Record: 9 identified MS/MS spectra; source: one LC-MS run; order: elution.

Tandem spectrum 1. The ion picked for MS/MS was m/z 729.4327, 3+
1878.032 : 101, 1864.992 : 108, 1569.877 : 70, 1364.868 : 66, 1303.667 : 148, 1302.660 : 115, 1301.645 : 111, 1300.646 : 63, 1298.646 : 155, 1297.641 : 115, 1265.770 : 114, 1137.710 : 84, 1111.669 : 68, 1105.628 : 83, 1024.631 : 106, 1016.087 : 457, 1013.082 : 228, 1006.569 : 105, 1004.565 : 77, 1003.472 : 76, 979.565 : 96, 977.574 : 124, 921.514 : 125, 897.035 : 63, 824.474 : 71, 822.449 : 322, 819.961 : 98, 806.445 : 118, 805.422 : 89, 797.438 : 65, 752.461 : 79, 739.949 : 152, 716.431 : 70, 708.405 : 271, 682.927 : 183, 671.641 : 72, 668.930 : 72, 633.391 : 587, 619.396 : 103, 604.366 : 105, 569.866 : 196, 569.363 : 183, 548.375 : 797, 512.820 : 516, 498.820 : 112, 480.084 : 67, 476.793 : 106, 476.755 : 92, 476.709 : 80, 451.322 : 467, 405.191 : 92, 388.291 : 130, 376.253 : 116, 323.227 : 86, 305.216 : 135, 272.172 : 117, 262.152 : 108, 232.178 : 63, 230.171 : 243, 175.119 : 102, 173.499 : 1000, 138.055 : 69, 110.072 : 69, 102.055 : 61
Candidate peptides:
1. (tmtpro)-GK(tmtpro)TEIQVNC(cam)PK(tmtpro) (99%)
Cleavages seen: 7 of 10
Assigned peaks:
548.375 → y2
633.391 → b6++
512.820 → b4++
451.322 → y1
822.449 → y4
708.405 → y3
569.866 → b5++ iso1
569.363 → b5++
682.927 → b7++
739.949 → b8++
305.216 → intact tag
921.514 → y5
1265.770 → b6
1024.631 → b4
819.961 → b9++
805.422 → y4-NH3
1137.710 → b5
102.055 → imm(E)

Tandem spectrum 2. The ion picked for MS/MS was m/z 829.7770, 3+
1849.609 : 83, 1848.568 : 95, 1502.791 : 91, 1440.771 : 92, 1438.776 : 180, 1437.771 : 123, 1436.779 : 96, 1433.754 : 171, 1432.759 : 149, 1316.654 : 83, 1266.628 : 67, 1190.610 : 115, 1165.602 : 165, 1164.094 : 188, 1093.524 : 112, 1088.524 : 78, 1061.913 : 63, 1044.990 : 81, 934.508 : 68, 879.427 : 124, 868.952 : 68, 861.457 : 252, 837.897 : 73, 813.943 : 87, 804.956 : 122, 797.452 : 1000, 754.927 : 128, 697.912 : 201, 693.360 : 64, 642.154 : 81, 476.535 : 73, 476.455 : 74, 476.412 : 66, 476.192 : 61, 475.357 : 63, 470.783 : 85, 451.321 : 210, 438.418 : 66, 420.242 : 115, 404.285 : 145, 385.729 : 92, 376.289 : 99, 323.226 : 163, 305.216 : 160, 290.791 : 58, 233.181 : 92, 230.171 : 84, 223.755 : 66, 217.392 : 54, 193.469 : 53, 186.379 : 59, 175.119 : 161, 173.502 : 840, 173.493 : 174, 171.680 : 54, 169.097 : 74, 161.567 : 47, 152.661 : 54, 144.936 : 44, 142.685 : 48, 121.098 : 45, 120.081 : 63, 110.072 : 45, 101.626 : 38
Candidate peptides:
1. (tmtpro)-DC(cam)LADVDTK(tmtpro)PAYQNLR (90%)
Cleavages seen: 6 of 15
Assigned peaks:
861.457 → y7
697.912 → y9++
175.119 → y1
305.216 → intact tag
879.427 → b5
804.956 → y11++
420.242 → b1
1093.524 → b7
813.943 → b9++
693.360 → b3

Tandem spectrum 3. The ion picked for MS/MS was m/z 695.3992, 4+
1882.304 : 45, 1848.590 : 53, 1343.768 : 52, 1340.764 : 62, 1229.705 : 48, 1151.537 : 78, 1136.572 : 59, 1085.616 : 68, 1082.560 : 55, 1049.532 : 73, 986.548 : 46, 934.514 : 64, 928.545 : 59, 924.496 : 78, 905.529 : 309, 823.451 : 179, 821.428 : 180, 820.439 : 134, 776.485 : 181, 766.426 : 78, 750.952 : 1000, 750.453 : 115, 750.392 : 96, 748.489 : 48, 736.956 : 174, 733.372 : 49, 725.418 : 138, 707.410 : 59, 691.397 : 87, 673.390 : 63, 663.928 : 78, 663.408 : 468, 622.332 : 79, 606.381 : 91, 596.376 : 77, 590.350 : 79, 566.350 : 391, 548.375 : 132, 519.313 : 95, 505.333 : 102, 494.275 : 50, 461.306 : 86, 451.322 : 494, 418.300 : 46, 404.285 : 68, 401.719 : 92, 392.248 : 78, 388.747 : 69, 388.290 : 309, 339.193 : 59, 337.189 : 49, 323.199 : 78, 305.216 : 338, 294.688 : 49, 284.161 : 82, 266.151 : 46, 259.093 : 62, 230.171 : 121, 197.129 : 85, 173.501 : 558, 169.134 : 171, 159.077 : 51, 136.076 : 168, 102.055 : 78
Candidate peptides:
1. (tmtpro)-SLTGIEYK(tmtpro)PVSATGAEDK(tmtpro) (99%)
Cleavages seen: 13 of 17
Assigned peaks:
750.952 → b8++
451.322 → y1
663.408 → b4
566.350 → y2
305.216 → intact tag
905.529 → b6
776.485 → b5
823.451 → y5
169.134 → int PV-CO
136.076 → imm(Y)
725.418 → int EYK(tmtpro)
505.333 → b2
606.381 → b3
197.129 → int PV
284.161 → int PVS
392.248 → b1
924.496 → y6
102.055 → imm(E)
766.426 → y4
596.376 → int YK(tmtpro)
707.410 → int EYK(tmtpro)-H2O
339.193 → y3-H2O++
1082.560 → y8
159.077 → int TG
748.489 → a5
266.151 → int PVS-H2O
Likely also present: (tmtpro)-VDATEESDLAQQYGVR [z=3] - y4 494.275, b2 519.313, b3 590.350, y5 622.332, b4 691.397, y6 750.392, b5 820.439, y7 821.428, y8 934.514, y10 1136.572, b8 1151.537

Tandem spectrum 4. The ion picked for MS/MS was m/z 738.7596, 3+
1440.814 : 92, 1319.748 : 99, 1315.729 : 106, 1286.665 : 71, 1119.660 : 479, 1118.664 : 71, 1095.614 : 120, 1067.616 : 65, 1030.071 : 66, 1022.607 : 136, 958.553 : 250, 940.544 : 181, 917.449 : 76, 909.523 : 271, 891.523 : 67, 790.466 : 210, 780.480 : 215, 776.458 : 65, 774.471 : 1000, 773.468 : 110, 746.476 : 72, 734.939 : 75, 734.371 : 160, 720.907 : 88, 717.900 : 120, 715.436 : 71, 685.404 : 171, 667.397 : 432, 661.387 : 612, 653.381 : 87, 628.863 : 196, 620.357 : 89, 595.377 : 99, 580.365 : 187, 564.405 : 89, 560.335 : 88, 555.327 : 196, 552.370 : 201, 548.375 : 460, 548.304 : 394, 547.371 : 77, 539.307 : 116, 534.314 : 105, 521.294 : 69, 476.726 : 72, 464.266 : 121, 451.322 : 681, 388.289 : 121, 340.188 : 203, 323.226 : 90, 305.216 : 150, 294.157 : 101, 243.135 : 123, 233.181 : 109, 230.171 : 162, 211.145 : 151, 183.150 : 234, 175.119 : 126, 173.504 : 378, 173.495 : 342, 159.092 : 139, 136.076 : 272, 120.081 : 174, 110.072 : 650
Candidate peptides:
1. (tmtpro)-NELLPSHPLELSEK(tmtpro) (99%)
Cleavages seen: 11 of 13
Assigned peaks:
774.471 → b4
451.322 → y1
110.072 → imm(H)
661.387 → b3
1119.660 → y7
667.397 → y3
548.304 → b2
909.523 → y5
958.553 → b6
183.150 → int LP-CO
780.480 → y4
340.188 → int PLE
628.863 → y8++
580.365 → y2
940.544 → b6-H2O
211.145 → int LP
305.216 → intact tag
1022.607 → y6
243.135 → int EL
1095.614 → b7
717.900 → b10++
539.307 → b7-H2O++
1440.814 → y10
620.357 → y8-NH3++
560.335 → y7++
720.907 → y10++
653.381 → b9++
746.476 → a4
891.523 → y5-H2O
1067.616 → a7

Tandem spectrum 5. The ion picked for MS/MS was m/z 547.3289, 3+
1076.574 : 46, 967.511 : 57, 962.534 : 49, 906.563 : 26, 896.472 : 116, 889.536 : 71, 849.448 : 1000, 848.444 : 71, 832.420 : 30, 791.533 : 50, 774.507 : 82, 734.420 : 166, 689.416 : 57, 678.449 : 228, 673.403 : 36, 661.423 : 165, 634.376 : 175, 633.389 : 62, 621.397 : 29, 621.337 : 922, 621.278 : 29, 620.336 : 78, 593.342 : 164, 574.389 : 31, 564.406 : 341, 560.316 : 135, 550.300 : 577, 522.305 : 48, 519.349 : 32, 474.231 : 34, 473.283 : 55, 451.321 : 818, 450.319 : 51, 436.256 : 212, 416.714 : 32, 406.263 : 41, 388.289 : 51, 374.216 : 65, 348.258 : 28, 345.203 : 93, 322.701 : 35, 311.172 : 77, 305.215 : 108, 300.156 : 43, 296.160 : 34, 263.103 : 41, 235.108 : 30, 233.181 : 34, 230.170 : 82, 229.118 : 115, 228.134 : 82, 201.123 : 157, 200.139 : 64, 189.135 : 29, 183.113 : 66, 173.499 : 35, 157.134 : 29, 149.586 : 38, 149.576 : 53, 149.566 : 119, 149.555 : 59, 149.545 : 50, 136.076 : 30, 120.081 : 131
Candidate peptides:
1. (tmtpro)-MNALDLNLK(tmtpro) (99%)
Cleavages seen: 8 of 8
Assigned peaks:
849.448 → b5
621.337 → b3
451.321 → y1
550.300 → b2
564.406 → y2
678.449 → y3
436.256 → b1
734.420 → b4
661.423 → y3-NH3
593.342 → a3
201.123 → int LD-CO
229.118 → int LD
305.215 → intact tag
774.507 → y4-NH3
228.134 → int LN
889.536 → y5-NH3
200.139 → int LN-CO
791.533 → y4
962.534 → b6
522.305 → a2
1076.574 → b7
300.156 → int ALD
832.420 → b5-NH3
906.563 → y5

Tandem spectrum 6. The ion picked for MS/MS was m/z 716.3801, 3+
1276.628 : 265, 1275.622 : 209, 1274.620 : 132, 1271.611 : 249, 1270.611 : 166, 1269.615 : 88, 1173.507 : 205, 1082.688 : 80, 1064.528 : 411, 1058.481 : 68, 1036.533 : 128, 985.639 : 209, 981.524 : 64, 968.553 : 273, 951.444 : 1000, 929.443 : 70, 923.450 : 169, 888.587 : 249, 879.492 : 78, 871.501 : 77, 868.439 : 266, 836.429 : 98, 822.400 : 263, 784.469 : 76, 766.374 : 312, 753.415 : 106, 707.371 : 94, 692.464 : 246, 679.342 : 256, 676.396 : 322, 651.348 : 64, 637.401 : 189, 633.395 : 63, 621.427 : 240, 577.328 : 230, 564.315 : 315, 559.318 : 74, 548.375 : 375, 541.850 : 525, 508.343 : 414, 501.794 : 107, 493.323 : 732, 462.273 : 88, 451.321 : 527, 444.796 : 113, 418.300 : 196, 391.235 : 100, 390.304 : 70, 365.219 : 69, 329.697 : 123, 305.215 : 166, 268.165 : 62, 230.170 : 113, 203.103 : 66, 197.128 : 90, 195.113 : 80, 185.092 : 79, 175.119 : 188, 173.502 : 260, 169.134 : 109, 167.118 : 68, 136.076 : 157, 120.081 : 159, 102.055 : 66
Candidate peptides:
1. (tmtpro)-GMSADYEDVLDVPK(tmtpro) (90%)
Cleavages seen: 7 of 13
Assigned peaks:
451.321 → y1
548.375 → y2
766.374 → b5
1173.507 → b8
305.215 → intact tag
136.076 → imm(Y)
929.443 → b6
1058.481 → b7
102.055 → imm(E)
651.348 → b4
Likely also present: (tmtpro)-IC(cam)EDEIPPPVALGK(tmtpro) [z=3] - y2 508.343, y3 621.427, y4 692.464, b3 707.371, b4 822.400, y6 888.587, b5 951.444, y7 985.639, b6 1064.528, y8 1082.688

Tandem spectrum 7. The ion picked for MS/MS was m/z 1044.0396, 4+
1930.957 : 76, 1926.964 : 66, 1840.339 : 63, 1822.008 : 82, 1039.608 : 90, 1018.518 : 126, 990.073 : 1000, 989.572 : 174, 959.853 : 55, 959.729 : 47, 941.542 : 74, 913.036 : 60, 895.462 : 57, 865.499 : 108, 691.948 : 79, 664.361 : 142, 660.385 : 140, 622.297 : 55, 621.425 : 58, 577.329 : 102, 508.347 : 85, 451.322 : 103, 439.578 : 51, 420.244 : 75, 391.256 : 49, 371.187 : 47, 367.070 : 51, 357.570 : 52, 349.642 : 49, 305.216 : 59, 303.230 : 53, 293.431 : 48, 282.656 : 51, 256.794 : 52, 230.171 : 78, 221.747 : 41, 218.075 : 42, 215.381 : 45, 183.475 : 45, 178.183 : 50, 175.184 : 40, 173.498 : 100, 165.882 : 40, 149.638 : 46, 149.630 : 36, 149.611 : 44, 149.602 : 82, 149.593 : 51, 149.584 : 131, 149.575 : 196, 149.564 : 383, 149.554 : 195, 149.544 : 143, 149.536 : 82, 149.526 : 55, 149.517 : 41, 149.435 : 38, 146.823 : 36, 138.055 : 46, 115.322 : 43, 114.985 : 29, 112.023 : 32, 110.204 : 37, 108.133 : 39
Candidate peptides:
1. (tmtpro)-ASNSPEQSSC(cam)LEGLDSEVPGPTEDLK(tmtpro)TDLGK(tmtpro) (90%)
Cleavages seen: 11 of 30
Assigned peaks:
990.073 → y13++
664.361 → b4
660.385 → y13+++
1018.518 → b7
451.322 → y1
577.329 → b3
1039.608 → y14++
508.347 → y2
691.948 → y7++
941.542 → y12++
913.036 → y11++
305.216 → intact tag
621.425 → y3

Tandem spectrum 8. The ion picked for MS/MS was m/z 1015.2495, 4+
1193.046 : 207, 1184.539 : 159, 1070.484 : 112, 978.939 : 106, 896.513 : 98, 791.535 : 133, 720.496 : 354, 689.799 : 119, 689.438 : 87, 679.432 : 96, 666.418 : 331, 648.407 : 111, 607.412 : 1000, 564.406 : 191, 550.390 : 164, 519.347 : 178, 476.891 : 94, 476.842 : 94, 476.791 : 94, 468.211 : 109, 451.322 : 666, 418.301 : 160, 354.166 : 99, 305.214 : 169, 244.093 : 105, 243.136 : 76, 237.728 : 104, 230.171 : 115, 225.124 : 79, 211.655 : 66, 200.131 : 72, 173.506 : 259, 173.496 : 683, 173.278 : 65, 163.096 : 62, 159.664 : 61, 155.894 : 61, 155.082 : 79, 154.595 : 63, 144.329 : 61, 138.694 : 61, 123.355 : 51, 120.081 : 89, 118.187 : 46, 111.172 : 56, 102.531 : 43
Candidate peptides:
1. (tmtpro)-ITFPGC(cam)FTNSC(cam)C(cam)SHPLSNPGELEENNAIGVK(tmtpro) (90%)
Cleavages seen: 9 of 30
Assigned peaks:
607.412 → y3
451.322 → y1
720.496 → y4
666.418 → b3
1193.046 → b18++
519.347 → b2
305.214 → intact tag
550.390 → y2
418.301 → b1
1184.539 → b18-NH3++
791.535 → y5
648.407 → b3-H2O
244.093 → int EN
120.081 → imm(F)
225.124 → int EL-H2O
155.082 → int PG
243.136 → int EL

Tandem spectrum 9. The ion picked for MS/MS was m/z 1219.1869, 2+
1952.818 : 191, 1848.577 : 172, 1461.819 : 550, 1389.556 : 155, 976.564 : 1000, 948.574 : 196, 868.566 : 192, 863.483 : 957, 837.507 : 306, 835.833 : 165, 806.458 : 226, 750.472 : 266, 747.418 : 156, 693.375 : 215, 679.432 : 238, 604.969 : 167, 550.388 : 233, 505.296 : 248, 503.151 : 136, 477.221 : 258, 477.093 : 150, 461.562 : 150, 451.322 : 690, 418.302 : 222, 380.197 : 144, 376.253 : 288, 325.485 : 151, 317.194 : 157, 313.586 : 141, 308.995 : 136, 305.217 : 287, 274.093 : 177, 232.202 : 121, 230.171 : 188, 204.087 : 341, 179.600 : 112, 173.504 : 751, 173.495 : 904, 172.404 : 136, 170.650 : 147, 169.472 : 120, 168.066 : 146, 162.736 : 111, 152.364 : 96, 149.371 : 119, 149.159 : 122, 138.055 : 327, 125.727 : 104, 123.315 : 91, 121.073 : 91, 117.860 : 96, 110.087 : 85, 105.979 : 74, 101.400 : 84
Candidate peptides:
1. (tmtpro)-AETSLGIPSPTEISAEVK(tmtpro) (99%)
Cleavages seen: 11 of 17
Assigned peaks:
976.564 → b7
863.483 → b6
451.322 → y1
1461.819 → y11
837.507 → y5
376.253 → b1
305.217 → intact tag
750.472 → y4
505.296 → b2
679.432 → y3
550.388 → y2
806.458 → b5
693.375 → b4
948.574 → a7

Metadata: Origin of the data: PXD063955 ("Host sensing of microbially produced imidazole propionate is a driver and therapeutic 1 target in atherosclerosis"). The sample was obtained from Mus musculus. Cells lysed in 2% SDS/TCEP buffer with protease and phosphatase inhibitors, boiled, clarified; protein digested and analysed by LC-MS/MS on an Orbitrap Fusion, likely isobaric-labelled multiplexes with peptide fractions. Proteolysis: trypsin. The instrument in this experiment was Orbitrap Fusion; ions were fragmented by HCD.